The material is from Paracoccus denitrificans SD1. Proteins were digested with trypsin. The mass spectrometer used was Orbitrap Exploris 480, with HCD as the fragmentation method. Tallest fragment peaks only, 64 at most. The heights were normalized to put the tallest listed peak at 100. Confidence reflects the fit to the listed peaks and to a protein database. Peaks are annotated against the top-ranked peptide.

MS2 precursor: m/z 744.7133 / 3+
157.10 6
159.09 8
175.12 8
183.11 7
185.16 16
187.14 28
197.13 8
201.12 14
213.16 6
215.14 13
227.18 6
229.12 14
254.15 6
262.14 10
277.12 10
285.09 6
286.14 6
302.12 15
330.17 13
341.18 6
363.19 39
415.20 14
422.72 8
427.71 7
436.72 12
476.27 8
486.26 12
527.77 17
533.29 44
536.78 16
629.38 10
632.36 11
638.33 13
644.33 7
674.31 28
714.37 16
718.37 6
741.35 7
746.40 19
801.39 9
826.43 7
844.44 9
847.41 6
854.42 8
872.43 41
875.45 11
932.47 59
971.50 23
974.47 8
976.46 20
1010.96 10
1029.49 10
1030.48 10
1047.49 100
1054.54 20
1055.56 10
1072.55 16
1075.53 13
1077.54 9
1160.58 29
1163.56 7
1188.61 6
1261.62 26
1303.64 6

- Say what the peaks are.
  y2 +DK (262.14); y3 +T (363.19); y4 +I (476.27); y5 +G (533.29); y6 +V (632.36); y7 +N (746.40); y8 +E (875.45); y9 +G (932.47); y10 +D (1047.49); y11 +I (1160.58); y12 +T (1261.62); b2 +VE (229.12); b6 (714.37); b7 +S (801.39); b8 +A (872.43); b8++ (436.72); b9 +V (971.50); b9++ (486.26); b10 +T (1072.55); b10++ (536.78); y10-H2O (1029.49); y10-NH3 (1030.48); b8-H2O (854.42); b8-H2O++ (427.71); b10-H2O (1054.54); b10-H2O++ (527.77); a2 (201.12); a8 (844.44); int(VG) (157.10); int(TI-CO) (187.14); int(TI-H2O) (197.13); int(TI) (215.14); int(IDG) (286.14); int(EIS) (330.17)

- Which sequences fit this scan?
  1. VEKDEISAVTIDGENVGITDK 0.99
Another precursor seems to contribute: WDLVEETQDQVK (2+), giving b2 (302.12); b3 (415.20); y6 (718.37); y7 (847.41); y8 (976.46); y10 (1188.61); y11 (1303.64)